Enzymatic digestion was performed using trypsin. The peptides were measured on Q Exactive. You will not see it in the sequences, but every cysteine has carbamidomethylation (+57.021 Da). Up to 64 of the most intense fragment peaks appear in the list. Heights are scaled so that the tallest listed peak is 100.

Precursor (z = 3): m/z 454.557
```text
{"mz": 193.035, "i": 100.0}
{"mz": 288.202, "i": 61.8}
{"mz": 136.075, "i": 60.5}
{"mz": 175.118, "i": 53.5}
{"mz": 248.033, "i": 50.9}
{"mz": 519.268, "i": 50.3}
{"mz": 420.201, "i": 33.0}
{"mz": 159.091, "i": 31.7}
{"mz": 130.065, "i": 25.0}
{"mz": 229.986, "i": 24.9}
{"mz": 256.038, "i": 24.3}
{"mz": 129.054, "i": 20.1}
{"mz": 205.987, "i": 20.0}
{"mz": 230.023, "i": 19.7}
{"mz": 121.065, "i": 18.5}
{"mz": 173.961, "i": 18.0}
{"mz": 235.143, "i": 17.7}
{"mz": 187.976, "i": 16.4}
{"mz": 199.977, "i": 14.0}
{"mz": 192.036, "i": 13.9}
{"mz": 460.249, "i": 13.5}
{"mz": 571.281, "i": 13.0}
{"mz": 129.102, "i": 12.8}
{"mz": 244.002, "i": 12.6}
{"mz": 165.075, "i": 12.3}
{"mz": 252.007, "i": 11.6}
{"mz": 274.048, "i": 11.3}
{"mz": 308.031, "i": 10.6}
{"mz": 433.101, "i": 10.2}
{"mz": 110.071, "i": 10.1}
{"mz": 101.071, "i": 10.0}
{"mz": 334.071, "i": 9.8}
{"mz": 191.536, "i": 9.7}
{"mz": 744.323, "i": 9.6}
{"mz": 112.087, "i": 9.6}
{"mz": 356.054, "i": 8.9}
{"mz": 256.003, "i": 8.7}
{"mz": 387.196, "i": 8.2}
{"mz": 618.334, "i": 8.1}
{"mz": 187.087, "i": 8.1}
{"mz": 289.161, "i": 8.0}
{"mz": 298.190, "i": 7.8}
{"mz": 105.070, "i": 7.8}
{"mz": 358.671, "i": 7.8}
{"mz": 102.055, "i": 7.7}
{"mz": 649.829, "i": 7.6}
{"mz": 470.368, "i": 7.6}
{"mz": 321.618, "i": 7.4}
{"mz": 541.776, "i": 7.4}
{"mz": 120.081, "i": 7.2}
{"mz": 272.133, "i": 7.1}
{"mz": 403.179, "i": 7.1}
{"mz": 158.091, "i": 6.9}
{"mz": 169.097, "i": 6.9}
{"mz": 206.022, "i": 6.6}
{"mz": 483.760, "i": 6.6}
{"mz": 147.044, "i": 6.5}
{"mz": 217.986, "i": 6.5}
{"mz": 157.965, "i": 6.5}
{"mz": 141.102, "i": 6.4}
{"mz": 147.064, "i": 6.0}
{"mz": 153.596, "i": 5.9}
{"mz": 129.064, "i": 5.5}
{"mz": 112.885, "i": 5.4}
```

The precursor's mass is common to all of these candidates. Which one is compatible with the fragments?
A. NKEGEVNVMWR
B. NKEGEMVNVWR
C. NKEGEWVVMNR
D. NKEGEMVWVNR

C. How many b and y ions does each candidate match? 1 for A, 1 for B, 6 for C and 2 for D.

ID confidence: 99%
Fragment assignments:
102.055: Imm-E
112.087: Imm-R-NH3
158.091: y1-NH3
159.091: Imm-W
175.118: y1
272.133: y2-NH3
289.161: y2
420.201: y3
519.268: y4
618.334: y5
744.323: b6